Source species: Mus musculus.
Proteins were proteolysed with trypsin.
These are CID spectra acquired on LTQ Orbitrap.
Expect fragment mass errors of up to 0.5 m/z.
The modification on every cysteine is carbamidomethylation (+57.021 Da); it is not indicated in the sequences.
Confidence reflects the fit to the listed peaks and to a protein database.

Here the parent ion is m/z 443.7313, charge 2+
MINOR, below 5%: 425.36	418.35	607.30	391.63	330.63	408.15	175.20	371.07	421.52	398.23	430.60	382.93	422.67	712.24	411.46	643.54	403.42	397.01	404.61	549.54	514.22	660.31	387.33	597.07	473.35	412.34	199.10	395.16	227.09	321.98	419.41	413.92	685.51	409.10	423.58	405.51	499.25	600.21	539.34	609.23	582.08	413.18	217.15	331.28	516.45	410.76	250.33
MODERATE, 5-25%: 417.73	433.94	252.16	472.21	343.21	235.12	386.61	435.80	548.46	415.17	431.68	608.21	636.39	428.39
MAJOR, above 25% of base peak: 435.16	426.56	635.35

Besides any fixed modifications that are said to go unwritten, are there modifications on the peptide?
No, none.

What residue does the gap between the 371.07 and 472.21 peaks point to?
Subtraction gives 101.14, which matches the residue mass of threonine (T) (101.05).

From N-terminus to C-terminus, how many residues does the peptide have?
It contains 7 residues.

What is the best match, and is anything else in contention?
NHYTPVR (probable)

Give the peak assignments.
precursor-18^2 435.16 | y5 635.35 | b2 252.16 | y4 472.21 | b2-17 235.12 | y6^2 386.61 | b3 415.17 | y5 iso1 636.39 | y1 175.20 | y3 371.07 | b3-17 398.23 | b6 712.24 | b3-18 397.01 | y4 iso1 473.35